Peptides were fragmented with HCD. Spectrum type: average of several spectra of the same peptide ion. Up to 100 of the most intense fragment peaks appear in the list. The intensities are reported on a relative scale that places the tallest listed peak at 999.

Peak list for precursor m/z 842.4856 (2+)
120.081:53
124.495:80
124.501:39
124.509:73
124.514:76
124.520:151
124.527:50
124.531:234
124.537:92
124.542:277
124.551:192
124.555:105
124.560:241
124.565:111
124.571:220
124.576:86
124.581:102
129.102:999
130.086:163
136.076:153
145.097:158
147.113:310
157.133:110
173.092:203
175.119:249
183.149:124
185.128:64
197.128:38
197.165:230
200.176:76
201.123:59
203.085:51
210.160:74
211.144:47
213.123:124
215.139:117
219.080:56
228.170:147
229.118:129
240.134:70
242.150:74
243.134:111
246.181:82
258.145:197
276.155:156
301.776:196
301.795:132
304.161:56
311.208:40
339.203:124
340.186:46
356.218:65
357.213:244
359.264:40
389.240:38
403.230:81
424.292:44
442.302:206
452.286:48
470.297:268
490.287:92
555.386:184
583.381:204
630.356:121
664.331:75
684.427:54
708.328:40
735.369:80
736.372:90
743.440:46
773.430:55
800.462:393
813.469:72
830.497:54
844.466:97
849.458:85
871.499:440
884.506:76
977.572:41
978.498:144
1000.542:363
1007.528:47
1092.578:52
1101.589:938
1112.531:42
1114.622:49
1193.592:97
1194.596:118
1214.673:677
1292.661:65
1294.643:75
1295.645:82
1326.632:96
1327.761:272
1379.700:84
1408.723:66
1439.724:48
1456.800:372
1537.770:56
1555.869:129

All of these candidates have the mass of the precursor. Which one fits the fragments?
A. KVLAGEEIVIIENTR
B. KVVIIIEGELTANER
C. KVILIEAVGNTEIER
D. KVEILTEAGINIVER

Option: D; peptide: KVEILTEAGINIVER. Looking at matched b and y ions, we get 7 for A, 5 for B, 5 for C and 20 for D.

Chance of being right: 99%
Annotation:
m/z 175.119: y1
m/z 304.161: y2
m/z 403.230: y3
m/z 630.356: y5
m/z 743.440: y6
m/z 800.462: y7
m/z 871.499: y8
m/z 1000.542: y9
m/z 1101.589: y10
m/z 1214.673: y11
m/z 1327.761: y12
m/z 1456.800: y13
m/z 1555.869: y14
m/z 228.170: b2
m/z 357.213: b3
m/z 470.297: b4
m/z 583.381: b5
m/z 684.427: b6
m/z 813.469: b7
m/z 884.506: b8
m/z 210.160: b2-H2O
m/z 211.144: b2-NH3
m/z 339.203: b3-H2O
m/z 340.186: b3-NH3
m/z 452.286: b4-H2O
m/z 200.176: a2
m/z 442.302: a4
m/z 555.386: a5
m/z 242.150: internal-AGI
m/z 356.218: internal-EIL